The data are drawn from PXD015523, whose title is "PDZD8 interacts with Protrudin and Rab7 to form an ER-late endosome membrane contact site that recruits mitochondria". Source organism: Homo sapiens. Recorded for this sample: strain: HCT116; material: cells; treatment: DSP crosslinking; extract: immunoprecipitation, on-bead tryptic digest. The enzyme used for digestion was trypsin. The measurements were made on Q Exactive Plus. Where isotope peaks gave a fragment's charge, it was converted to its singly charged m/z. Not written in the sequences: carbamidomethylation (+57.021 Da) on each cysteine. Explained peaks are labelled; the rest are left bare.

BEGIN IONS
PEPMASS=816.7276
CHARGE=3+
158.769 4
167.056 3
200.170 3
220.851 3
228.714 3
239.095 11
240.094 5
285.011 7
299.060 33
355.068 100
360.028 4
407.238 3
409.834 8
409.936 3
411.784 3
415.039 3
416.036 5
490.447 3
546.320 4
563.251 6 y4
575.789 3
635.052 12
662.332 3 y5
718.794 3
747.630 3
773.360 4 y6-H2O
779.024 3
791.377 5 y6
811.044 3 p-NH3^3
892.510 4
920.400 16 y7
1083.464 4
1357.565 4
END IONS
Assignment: SSADLDLRTNGVPTTEEVDCIR - toss-up, 60%